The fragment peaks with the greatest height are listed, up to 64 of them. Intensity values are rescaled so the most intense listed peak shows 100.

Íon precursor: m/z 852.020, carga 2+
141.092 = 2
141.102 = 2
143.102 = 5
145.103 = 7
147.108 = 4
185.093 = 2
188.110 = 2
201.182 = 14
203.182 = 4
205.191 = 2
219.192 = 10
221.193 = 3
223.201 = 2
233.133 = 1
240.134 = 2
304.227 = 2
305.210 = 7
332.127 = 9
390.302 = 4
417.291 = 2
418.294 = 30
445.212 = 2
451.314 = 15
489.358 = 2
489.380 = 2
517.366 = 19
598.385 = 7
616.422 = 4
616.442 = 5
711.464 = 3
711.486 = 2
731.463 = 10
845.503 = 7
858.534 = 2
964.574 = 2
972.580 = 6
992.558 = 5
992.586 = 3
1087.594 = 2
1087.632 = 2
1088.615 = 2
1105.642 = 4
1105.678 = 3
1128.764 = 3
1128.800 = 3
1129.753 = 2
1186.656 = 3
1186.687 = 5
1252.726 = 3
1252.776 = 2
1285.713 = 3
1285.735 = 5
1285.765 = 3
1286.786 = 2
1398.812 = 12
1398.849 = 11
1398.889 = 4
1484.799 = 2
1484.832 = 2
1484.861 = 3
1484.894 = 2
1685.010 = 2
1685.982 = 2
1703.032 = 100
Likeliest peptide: [+304.2054]-LVVDNFLFK[+304.2054]
Estimated confidence: almost certain
Runners-up: none in contention
Molecular formula: C68[13C]14H131N17[15N]2O19 | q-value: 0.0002 | Neutral mass: 1702.025 Da | Order not shown by the fragments: none
Annotated peaks:
141.092 = 2 (unassigned)
141.102 = 2 (unassigned)
143.102 = 5 (unassigned)
145.103 = 7 (unassigned)
147.108 = 4 (unassigned)
185.093 = 2 (unassigned)
188.110 = 2 (unassigned)
201.182 = 14 (unassigned)
203.182 = 4 (unassigned)
205.191 = 2 (unassigned)
219.192 = 10 (unassigned)
221.193 = 3 (unassigned)
223.201 = 2 (unassigned)
233.133 = 1 (unassigned)
240.134 = 2 (unassigned)
304.227 = 2 (unassigned)
305.210 = 7 (whole tag)
332.127 = 9 (unassigned)
390.302 = 4 (a1)
417.291 = 2 (unassigned)
418.294 = 30 (b1)
445.212 = 2 (unassigned)
451.314 = 15 (y1)
489.358 = 2 (unassigned)
489.380 = 2 (unassigned)
517.366 = 19 (b2)
598.385 = 7 (y2)
616.422 = 4 (unassigned)
616.442 = 5 (b3)
711.464 = 3 (y3)
711.486 = 2 (unassigned)
731.463 = 10 (b4)
845.503 = 7 (b5)
858.534 = 2 (y4)
964.574 = 2 (a6)
972.580 = 6 (y5)
992.558 = 5 (b6)
992.586 = 3 (unassigned)
1087.594 = 2 (y6)
1087.632 = 2 (b7-H2O)
1088.615 = 2 (b7-NH3)
1105.642 = 4 (b7)
1105.678 = 3 (unassigned)
1128.764 = 3 (unassigned)
1128.800 = 3 (unassigned)
1129.753 = 2 (unassigned)
1186.656 = 3 (unassigned)
1186.687 = 5 (y7)
1252.726 = 3 (b8)
1252.776 = 2 (unassigned)
1285.713 = 3 (unassigned)
1285.735 = 5 (y8)
1285.765 = 3 (unassigned)
1286.786 = 2 (unassigned)
1398.812 = 12 (unassigned)
1398.849 = 11 (unassigned)
1398.889 = 4 (unassigned)
1484.799 = 2 (unassigned)
1484.832 = 2 (unassigned)
1484.861 = 3 (unassigned)
1484.894 = 2 (unassigned)
1685.010 = 2 (unassigned)
1685.982 = 2 (unassigned)
1703.032 = 100 (precursor)

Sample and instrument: The sample comes from Arachis hypogaea. Recorded for this sample: run type: fraction series; material: shell; extract: high-pH reversed-phase peptide fraction; itraq channels: mixed treatment conditions. Digested with trypsin. Instrument: TripleTOF 5600.